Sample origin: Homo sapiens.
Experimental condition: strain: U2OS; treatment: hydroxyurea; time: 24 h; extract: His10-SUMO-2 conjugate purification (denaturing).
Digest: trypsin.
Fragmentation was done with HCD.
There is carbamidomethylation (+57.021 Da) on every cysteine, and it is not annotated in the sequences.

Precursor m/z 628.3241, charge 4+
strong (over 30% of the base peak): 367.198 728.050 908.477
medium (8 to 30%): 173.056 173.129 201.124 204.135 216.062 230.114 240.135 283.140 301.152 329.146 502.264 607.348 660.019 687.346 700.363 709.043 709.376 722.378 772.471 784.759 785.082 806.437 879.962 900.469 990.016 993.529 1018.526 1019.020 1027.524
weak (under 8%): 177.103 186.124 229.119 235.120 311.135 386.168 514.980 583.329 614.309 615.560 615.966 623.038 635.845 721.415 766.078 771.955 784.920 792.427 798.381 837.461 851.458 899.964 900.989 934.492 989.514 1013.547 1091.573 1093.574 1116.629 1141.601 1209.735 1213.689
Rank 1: (carb)-DGLGFCALIHRHRPELIDYGK
Reliability: highly likely, 90%
Precursor mass error: +1.0 ppm | Bond coverage: 8 of 20 | Taxon: Homo sapiens | Order not fixed by the main ion series: C6-R13, P14-D18, G20-K21
Fragment ions: {"y18+++": 728.050, "y3": 367.198, "y17+++ 13C": 709.376, "b2": 216.062, "y16+++": 660.019, "y17+++": 709.043, "y2": 204.135, "y20+++": 784.759, "a3": 301.152, "b3": 329.146, "y2-H2O": 186.124, "b4": 386.168, "y8": 934.492, "b3-H2O": 311.135, "y18++": 1091.573}